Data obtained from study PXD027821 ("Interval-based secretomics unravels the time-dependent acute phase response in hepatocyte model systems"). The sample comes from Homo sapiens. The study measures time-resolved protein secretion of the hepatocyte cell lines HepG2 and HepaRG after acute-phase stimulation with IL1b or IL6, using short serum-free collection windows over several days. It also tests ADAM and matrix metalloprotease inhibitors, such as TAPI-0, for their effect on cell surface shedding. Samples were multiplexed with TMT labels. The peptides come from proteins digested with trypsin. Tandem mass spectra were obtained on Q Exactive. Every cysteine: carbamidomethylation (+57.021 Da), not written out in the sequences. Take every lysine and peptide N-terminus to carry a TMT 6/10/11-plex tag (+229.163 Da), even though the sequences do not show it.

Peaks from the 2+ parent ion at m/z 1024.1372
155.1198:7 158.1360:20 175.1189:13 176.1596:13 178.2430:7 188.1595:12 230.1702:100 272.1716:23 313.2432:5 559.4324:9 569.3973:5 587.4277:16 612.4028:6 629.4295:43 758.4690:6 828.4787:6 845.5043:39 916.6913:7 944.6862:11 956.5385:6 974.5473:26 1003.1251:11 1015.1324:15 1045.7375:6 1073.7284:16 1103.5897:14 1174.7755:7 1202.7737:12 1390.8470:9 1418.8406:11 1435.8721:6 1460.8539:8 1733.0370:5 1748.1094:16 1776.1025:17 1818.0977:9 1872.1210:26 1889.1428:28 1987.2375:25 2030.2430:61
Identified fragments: 230.1702 -> whole tag, 629.4295 -> y_3, 845.5043 -> y_5, 974.5473 -> y_6, 272.1716 -> y_2, 1776.1025 -> b_7, 1748.1094 -> a_7, 587.4277 -> b_1, 1073.7284 -> b_3, 1015.1324 -> precursor-H2O++, 1103.5897 -> y_7, 175.1189 -> y_1, 1202.7737 -> b_4, 944.6862 -> b_2, 1418.8406 -> b_6, 559.4324 -> a_1, 1390.8470 -> a_6, 1460.8539 -> y_8, 916.6913 -> a_2, 1174.7755 -> a_4, 612.4028 -> y_3-NH3, 758.4690 -> y_4, 828.4787 -> y_5-NH3, 1045.7375 -> a_3, 956.5385 -> y_6-H2O
Sequence: KKEESEKPR (prob. 99%)
Monoisotopic mass: 2046.2609 Da | Explained intensity: 65% | Bonds covered: 8 of 8 | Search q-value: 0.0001 | Protein match: Chromobox protein homolog 1 (CBX1, P83916) | Protein positions: 103-111 | Species: Homo sapiens